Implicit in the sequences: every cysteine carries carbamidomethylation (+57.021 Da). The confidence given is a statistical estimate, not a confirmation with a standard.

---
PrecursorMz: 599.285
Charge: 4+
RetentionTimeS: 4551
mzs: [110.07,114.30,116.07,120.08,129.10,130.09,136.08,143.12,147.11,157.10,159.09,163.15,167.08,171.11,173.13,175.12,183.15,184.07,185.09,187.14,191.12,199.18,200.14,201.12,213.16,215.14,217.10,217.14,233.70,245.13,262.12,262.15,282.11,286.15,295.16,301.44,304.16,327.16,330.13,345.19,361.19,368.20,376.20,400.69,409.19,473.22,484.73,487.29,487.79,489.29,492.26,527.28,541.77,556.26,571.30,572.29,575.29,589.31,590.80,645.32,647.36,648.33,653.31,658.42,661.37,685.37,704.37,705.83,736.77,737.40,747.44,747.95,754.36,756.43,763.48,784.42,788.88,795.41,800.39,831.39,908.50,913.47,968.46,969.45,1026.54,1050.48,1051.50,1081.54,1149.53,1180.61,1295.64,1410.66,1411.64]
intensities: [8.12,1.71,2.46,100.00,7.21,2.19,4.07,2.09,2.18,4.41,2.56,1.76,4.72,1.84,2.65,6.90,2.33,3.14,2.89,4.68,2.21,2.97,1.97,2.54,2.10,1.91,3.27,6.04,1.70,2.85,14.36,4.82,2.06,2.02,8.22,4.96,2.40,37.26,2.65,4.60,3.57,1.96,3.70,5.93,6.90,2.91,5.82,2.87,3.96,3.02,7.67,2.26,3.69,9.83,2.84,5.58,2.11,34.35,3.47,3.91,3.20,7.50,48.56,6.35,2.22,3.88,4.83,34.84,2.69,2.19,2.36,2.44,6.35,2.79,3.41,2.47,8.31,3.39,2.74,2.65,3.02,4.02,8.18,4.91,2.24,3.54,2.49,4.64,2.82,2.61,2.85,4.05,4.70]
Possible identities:
  FNVFHWHIVDDPSFPFM(ox)SR (prob. 99%)
PTMs: oxidation on M17
Formula: C114H152N28O28S
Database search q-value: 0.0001
From protein: Beta-hexosaminidase (hexb, A0A8M2BJ34)
Residues: 213-231
Protein's organism: Danio rerio
Peak identities: 175.12 = y_1; 262.15 = y_2; 409.19 = y_3; 556.26 = y_4; 653.31 = y_5; 327.16 = y_5++; 800.39 = y_6; 400.69 = y_6++; 262.12 = b_2; 361.19 = b_3; 645.32 = b_5; 831.39 = b_6; 968.46 = b_7; 484.73 = b_7++; 1081.54 = b_8; 1180.61 = b_9; 590.80 = b_9++; 1295.64 = b_10; 648.33 = b_10++; 1410.66 = b_11; 705.83 = b_11++; 754.36 = b_12++; 245.13 = y_2-NH3; 345.19 = y_3-CH4SO; 492.26 = y_4-CH4SO; 589.31 = y_5-CH4SO; 295.16 = y_5-CH4SO++; 788.88 = b_13-H2O++; 157.10 = internal-PS-CO; 167.08 = internal-PS-H2O; 185.09 = internal-PS; 213.16 = internal-IV; 330.13 = internal-VDD; 110.07 = Imm-H; 120.08 = Imm-F; 159.09 = Imm-W

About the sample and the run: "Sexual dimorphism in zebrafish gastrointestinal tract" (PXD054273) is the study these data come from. Source species: Danio rerio. Experimental condition: material: gastrointestinal tract. The digestion used trypsin. Tandem mass spectra were obtained on Q Exactive HF by means of HCD fragmentation.